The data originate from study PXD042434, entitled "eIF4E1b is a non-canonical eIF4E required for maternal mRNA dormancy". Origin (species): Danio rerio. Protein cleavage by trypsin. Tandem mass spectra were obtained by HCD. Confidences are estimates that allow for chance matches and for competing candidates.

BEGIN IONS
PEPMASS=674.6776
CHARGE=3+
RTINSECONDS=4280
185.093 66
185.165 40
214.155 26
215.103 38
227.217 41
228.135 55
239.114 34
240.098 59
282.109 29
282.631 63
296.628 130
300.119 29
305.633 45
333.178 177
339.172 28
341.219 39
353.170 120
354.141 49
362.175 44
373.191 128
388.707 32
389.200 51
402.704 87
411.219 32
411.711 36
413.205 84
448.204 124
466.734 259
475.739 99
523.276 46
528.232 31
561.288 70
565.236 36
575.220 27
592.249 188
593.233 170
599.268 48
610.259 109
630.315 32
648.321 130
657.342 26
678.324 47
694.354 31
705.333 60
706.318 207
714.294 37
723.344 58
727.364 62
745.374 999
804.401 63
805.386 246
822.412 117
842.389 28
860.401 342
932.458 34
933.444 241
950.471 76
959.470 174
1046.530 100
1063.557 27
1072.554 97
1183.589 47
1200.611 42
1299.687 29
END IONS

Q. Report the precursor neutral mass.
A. The calculation (m/z − 1.00728) × 3 returns 2021.011 Da.

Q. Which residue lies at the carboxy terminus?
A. Lysine, i.e. K.

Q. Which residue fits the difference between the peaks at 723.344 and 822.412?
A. Gap: 99.068 | Match: valine (V) | Residue mass: 99.068

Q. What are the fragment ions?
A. 745.374 (y7), 860.401 (y8), 466.734 (b8-H2O 2+), 805.386 (b7-NH3), 933.444 (b8-NH3), 706.318 (b6-NH3), 592.249 (b5-H2O), 333.178 (y3), 959.470 (y9), 593.233 (b5-NH3), 648.321 (y6), 296.628 (b5-H2O 2+), 373.191 (y7 2+), 448.204 (y4), 353.170 (b6-H2O 2+), 822.412 (b7), 610.259 (b5), 1046.530 (b9-NH3), 475.739 (b8 2+), 1072.554 (y10), 402.704 (b7-H2O 2+), 413.205 (int DPSL), 950.471 (b8), 561.288 (y5), 185.093 (int PS), 804.401 (b7-H2O), 727.364 (y7-H2O), 705.333 (b6-H2O), 240.098 (b2-NH3), 723.344 (b6), 228.135 (int VQ), 354.141 (b3-H2O), 599.268 (int PSLDGE), 1183.589 (y11-NH3), 523.276 (b9-H2O 2+), 305.633 (b5 2+), 362.175 (b6 2+), 1200.611 (y11), 341.219 (int IVQ), 215.103 (int VD), 411.711 (b7 2+), 239.114 (b2-H2O), 932.458 (b8-H2O), 630.315 (y6-H2O), 300.119 (int DPS), 1299.687 (y12), 282.109 (int DPS-H2O), 842.389 (y8-H2O), 1063.557 (b9)

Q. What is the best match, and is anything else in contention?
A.
  QQDTHIVQLVDPSLDGEK (prob. 99%)

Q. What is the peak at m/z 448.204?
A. m/z 448.204 represents y4, namely the last 4 residues (DGEK), charge 1+.

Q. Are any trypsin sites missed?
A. Zero.

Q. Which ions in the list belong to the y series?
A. y3, y4, y5, y6, y7, y8, y9, y10, y11 and y12.

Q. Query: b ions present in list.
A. b5, b6, b7, b8 and b9.